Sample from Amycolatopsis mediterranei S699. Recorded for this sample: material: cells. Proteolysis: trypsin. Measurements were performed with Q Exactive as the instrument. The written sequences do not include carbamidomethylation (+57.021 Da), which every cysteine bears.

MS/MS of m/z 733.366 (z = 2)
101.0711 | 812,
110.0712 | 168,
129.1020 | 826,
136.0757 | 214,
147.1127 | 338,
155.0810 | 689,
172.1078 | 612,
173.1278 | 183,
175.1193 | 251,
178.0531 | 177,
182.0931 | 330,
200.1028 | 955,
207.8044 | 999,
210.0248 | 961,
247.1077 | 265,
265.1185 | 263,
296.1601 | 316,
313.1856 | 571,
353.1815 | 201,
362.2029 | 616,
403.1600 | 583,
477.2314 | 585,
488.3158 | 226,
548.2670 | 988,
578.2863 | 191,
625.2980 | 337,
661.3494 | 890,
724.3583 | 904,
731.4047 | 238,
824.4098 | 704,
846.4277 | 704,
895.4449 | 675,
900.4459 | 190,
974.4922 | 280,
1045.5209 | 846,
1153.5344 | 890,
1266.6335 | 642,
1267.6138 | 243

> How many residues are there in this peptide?
It contains 14 residues.

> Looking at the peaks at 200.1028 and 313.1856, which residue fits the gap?
The gap equals 113.0828 and corresponds to leucine or isoleucine (L/I), which has a residue mass of 113.0841.

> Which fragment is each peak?
147.1127,y(1) +K
362.2029,y(3) +TN
477.2314,y(4) +D
548.2670,y(5) +A
661.3494,y(6) +L
824.4098,y(7) +Y
895.4449,y(8) +A
1153.5344,y(11) +GSN
1266.6335,y(12) +L
200.1028,b(2) +QA
313.1856,b(3) +L
129.1020,y(1)-H2O
182.0931,b(2)-H2O
296.1601,b(3)-NH3
353.1815,b(4)-NH3
625.2980,b(7)-NH3
900.4459,b(9)-H2O
101.0711,a(1)
172.1078,a(2)
724.3583,prec-H2O 2+
136.0757,imm Y

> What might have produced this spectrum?
QALGSNAYLADTNK - 0.99